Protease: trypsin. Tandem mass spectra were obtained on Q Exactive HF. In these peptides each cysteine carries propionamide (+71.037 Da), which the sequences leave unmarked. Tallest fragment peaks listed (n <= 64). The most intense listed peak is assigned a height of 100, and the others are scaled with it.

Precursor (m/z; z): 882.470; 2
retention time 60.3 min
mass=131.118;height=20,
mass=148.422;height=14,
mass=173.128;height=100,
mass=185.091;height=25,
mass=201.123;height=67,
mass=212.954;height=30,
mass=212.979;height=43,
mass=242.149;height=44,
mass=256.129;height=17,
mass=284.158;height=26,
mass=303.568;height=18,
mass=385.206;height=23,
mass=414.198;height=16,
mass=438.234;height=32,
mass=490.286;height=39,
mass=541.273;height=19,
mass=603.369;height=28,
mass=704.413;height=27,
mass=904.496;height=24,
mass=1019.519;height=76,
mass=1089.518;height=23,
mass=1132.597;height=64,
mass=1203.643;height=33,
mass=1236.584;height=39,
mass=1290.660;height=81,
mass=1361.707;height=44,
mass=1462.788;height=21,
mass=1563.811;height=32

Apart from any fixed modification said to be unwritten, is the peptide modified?
No, nothing to report.

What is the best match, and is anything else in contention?
TVTTASALDEATLTELK, 99%

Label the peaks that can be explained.
m/z 173.128: a2
m/z 201.123: b2
m/z 284.158: b3-H2O
m/z 385.206: b4-H2O
m/z 490.286: y4
m/z 603.369: y5
m/z 704.413: y6
m/z 904.496: y8
m/z 1019.519: y9
m/z 1132.597: y10
m/z 1203.643: y11
m/z 1290.660: y12
m/z 1361.707: y13
m/z 1563.811: y15

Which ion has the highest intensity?
The peak at m/z 173.128 is the ion a2, which here means the first 2 residues (TV), charge 1+, minus CO.

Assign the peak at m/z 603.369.
The ion y5 accounts for m/z 603.369: the last 5 residues (LTELK), charge 1+.

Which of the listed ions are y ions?
y4, y5, y6, y8, y9, y10, y11, y12, y13 and y15.